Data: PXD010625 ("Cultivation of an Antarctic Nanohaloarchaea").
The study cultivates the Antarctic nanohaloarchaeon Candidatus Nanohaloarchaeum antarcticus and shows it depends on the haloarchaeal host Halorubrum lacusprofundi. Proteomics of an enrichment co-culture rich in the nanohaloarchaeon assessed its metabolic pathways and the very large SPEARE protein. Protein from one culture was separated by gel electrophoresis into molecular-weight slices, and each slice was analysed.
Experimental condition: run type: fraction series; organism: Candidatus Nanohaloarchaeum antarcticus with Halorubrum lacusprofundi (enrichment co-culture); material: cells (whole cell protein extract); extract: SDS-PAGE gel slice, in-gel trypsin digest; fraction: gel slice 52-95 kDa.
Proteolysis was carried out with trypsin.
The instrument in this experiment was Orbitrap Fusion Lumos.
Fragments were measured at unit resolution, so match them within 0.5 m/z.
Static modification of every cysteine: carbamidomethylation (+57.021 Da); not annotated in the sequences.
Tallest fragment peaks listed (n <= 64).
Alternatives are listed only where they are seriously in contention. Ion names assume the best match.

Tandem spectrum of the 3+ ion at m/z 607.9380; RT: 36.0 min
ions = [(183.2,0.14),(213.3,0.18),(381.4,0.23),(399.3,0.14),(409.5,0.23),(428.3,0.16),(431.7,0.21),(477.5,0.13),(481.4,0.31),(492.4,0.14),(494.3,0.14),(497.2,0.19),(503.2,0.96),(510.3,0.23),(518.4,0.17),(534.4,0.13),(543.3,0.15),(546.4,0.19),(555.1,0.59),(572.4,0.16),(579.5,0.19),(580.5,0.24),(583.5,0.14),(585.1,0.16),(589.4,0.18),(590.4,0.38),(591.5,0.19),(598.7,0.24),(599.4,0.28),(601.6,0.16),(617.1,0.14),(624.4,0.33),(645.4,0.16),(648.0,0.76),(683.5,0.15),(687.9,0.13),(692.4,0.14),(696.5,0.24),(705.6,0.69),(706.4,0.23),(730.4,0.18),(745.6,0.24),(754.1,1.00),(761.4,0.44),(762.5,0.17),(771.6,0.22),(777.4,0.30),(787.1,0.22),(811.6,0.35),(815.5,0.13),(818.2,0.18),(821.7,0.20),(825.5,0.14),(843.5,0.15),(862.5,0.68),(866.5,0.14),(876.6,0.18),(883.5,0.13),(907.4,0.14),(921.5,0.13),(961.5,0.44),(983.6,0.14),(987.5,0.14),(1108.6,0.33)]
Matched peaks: 381.4 y6²⁺, 481.4 y8²⁺, 503.2 y12³⁺, 510.3 y4, 555.1 y9²⁺, 624.4 y5, 648.0 y10²⁺, 705.6 y11²⁺, 730.4 b12²⁺, 754.1 y12²⁺, 761.4 y6, 762.5 y6 13C, 811.6 y13²⁺, 815.5 b14-H2O²⁺, 862.5 y7, 961.5 y8, 1108.6 y9
Best match: EADPDWFVTHNFMGR, high
Modified residues: none
Calculated mass: 1820.7941 Da
Precursor mass error: -1.0 ppm
Share of listed intensity explained: 48%
Backbone bonds with an ion: 11 of 14
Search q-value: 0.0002
Order not shown by the fragments: E1-A2, M13-R15